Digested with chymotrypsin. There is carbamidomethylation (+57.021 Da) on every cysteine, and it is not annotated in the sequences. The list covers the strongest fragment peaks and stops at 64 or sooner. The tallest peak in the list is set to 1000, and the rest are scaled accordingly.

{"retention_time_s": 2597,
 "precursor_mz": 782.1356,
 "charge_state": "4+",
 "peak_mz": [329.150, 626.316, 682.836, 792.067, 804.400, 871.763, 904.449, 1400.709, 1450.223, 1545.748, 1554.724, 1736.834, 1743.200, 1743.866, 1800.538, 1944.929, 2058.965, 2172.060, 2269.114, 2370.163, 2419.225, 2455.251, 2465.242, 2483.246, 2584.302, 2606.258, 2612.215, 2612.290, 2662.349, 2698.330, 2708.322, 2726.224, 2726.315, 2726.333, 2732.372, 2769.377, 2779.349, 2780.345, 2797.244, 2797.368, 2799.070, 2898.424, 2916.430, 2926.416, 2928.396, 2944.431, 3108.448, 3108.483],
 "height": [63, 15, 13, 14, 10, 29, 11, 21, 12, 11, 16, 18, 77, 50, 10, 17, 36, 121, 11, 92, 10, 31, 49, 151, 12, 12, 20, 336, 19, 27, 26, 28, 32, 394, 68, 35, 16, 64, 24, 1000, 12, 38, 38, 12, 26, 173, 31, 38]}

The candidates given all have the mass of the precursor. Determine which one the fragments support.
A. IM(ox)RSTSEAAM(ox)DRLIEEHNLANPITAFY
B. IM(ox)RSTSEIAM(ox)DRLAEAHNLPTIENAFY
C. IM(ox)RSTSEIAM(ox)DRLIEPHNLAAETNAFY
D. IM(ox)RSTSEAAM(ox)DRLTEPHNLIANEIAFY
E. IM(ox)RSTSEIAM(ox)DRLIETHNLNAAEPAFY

Choice B, IM(ox)RSTSEIAM(ox)DRLAEAHNLPTIENAFY.

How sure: 0.99
Identified fragments:
329.150,y2
804.400,b14++
1736.834,b15
1944.929,b17
2058.965,b18
2172.060,b19
2269.114,b20
2370.163,b21
2483.246,b22
2612.290,b23
2726.315,b24
2797.368,b25
2944.431,b26
1743.866,b16-CH4SO
2465.242,b22-H2O
2662.349,b24-CH4SO
2708.322,b24-H2O
2779.349,b25-H2O
2780.345,b25-NH3
2926.416,b26-H2O
2455.251,a22
2584.302,a23
2698.330,a24
2769.377,a25
2916.430,a26
626.316,PTIENA internal